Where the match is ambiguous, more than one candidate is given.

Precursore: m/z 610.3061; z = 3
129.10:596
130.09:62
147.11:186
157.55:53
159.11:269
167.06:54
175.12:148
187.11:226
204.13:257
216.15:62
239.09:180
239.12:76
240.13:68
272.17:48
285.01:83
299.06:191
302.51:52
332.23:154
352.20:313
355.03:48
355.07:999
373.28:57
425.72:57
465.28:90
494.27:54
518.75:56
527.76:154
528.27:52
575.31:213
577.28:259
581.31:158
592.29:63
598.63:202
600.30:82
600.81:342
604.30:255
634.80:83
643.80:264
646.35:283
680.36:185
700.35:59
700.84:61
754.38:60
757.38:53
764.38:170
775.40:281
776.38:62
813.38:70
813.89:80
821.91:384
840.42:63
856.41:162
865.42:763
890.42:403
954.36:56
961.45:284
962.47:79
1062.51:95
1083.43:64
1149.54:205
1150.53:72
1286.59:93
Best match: VSDKIHSTADEANEKGK (confidence 0.99)
Modifications: none | Elemental formula: C75H125N23O30 | Calculated mass: 1827.8963 Da | Measured neutral mass: 1827.896 Da | Order taken from the database: N13-E14
Fragment annotation:
129.10:596 y1-H2O
130.09:62 y1-NH3
147.11:186 y1
157.55:53 unknown
159.11:269 a2
167.06:54 unknown
175.12:148 unknown
187.11:226 b2
204.13:257 y2
216.15:62 unknown
239.09:180 unknown
239.12:76 unknown
240.13:68 unknown
272.17:48 unknown
285.01:83 unknown
299.06:191 unknown
302.51:52 unknown
332.23:154 y3
352.20:313 unknown
355.03:48 unknown
355.07:999 unknown
373.28:57 unknown
425.72:57 b8-H2O(2+)
465.28:90 unknown
494.27:54 int. DKIH
518.75:56 b10-H2O(2+)
527.76:154 b10(2+)
528.27:52 unknown
575.31:213 y5
577.28:259 y16(3+)
581.31:158 unknown
592.29:63 b11(2+)
598.63:202 unknown
600.30:82 unknown
600.81:342 unknown
604.30:255 prec-H2O(3+)
634.80:83 y12-H2O(2+)
643.80:264 y12(2+)
646.35:283 y6
680.36:185 b6
700.35:59 y13(2+)
700.84:61 unknown
754.38:60 unknown
757.38:53 y7-H2O
764.38:170 y14(2+)
775.40:281 y7
776.38:62 unknown
813.38:70 b15(2+)
813.89:80 unknown
821.91:384 y15(2+)
840.42:63 unknown
856.41:162 y16-H2O(2+)
865.42:763 y16(2+)
890.42:403 y8
954.36:56 unknown
961.45:284 y9
962.47:79 unknown
1062.51:95 y10
1083.43:64 unknown
1149.54:205 y11
1150.53:72 unknown
1286.59:93 y12

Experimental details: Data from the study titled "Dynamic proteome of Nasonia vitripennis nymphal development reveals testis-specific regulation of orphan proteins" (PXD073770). Organism(s): Nasonia vitripennis. The protease here was trypsin. Acquisition instrument: Q Exactive HF.